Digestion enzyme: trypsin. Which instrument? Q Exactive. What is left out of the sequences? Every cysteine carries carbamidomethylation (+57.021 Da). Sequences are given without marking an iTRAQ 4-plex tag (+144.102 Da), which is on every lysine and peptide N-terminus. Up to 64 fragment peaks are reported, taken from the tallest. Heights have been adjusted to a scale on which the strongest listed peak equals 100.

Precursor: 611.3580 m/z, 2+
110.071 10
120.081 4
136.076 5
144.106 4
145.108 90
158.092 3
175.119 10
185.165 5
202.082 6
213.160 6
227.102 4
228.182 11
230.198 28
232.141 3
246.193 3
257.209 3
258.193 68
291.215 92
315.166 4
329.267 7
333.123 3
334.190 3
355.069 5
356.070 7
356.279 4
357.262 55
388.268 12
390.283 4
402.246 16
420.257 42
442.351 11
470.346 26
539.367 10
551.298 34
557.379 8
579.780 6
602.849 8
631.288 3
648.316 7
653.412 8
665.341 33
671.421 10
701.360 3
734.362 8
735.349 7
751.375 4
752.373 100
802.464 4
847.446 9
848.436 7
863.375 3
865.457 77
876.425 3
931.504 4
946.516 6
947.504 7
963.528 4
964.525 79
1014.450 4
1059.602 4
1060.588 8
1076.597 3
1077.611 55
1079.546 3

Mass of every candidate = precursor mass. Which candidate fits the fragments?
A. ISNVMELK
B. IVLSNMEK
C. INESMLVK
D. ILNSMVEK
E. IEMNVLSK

B (IVLSNMEK). Totals of matched b and y ions: 4 for A, 14 for B, 5 for C, 6 for D and 4 for E.

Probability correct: 99%
Fragment assignments:
752.373	y5
291.215	y1
145.108	intact tag
964.525	y7
865.457	y6
258.193	b1
357.262	b2
420.257	y2
551.298	y3
665.341	y4
230.198	a1
470.346	b3
402.246	y2-H2O
442.351	a3
671.421	b5
539.367	b4-H2O
847.446	y6-H2O
734.362	y5-H2O
602.849	precursor-NH3(2+)
557.379	b4
653.412	b5-H2O
648.316	y4-NH3
735.349	y5-NH3
947.504	y7-NH3
329.267	a2
848.436	y6-NH3
202.082	internal-SN
946.516	y7-H2O
213.160	internal-VL
185.165	internal-VL-CO
931.504	b7
802.464	b6
315.166	internal-LSN
333.123	internal-SNM